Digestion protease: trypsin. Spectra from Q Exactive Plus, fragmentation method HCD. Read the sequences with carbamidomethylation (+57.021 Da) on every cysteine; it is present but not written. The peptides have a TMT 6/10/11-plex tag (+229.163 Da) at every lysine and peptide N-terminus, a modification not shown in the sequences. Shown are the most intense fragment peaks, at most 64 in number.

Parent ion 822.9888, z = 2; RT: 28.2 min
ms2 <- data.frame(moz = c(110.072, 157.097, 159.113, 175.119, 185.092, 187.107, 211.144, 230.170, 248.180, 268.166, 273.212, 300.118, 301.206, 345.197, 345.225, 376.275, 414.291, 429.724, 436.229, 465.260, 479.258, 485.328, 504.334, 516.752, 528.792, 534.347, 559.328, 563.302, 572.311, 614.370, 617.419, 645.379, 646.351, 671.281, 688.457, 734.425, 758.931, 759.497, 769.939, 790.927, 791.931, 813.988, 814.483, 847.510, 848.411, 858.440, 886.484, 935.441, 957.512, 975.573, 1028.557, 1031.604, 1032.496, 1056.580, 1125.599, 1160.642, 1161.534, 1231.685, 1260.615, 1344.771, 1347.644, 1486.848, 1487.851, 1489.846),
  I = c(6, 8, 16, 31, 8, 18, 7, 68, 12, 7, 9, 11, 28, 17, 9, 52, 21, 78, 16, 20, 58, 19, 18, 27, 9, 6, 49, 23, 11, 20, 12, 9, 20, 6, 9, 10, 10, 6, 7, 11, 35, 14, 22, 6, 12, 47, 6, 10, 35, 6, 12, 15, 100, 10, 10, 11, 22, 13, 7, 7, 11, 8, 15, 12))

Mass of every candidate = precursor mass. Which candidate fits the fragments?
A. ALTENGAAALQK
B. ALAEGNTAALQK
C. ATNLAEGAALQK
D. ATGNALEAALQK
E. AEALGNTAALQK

B; ALAEGNTAALQK. b and y ions matched in the spectrum: 12 for A, 16 for B, 10 for C, 10 for D and 12 for E.

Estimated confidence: 0.99
Matched peaks: 376.28 (y1) | 504.33 (y2) | 617.42 (y3) | 688.46 (y4) | 759.50 (y5) | 1031.60 (y8) | 1160.64 (y9) | 1231.69 (y10) | 1344.77 (y11) | 301.21 (b1) | 414.29 (b2) | 485.33 (b3) | 614.37 (b4) | 886.48 (b7) | 957.51 (b8) | 1028.56 (b9) | 572.31 (y9-NH3(2+)) | 273.21 (a1) | 813.99 (precursor-H2O(2+)) | 230.17 (tag ion) | 814.48 (precursor-H2O(2+) iso1)